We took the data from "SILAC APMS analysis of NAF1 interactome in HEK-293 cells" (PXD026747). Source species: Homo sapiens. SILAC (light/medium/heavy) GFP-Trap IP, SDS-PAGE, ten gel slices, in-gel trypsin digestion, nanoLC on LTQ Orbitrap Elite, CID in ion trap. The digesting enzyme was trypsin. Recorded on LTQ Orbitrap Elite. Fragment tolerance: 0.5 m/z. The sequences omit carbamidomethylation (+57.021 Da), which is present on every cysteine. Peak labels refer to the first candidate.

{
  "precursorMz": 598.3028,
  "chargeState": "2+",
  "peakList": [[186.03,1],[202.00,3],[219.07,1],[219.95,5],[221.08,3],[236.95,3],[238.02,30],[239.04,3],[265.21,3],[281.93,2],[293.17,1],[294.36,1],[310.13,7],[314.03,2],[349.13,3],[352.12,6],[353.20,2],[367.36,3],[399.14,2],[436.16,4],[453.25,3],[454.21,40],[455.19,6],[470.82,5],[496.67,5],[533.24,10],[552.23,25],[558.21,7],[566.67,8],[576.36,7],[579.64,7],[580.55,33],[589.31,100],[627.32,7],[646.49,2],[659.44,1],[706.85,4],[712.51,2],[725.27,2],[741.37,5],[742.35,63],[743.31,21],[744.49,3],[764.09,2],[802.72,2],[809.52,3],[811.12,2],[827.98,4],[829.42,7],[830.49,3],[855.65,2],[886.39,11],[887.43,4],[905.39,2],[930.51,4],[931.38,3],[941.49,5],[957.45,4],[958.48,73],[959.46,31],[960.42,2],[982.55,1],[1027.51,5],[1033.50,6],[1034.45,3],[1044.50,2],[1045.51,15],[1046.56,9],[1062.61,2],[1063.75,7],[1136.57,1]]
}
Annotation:
ion	m/z
precursor-H2O(2+)	589.31
b8	958.48
b6	742.35
y4	454.21
b8 M+1	959.46
y2	238.02
y5-NH3	552.23
b6 M+1	743.31
b9	1045.51
y8	886.39
b9 M+1	1046.56
b5	627.32
b7	829.42
b2	310.13
y9	1033.50
y4 M+1	455.19
b8-NH3	941.49
b9-H2O	1027.51
y8 M+1	887.43
y3-H2O	349.13
y9 M+1	1034.45
b7 M+1	830.49
b6-NH3	725.27
b2-NH3	293.17
Candidate peptides:
- R[+6.0201]FPGYDSESK[+4.0251]	firm, 99%
Chemical formula: C46[13C]6H72[2H]4N14O18
Matched intensity: 72%
Backbone bonds with an ion: 7 of 9
Protein match: Large ribosomal subunit protein uL18 (RPL5, P46777)
Taxon: Homo sapiens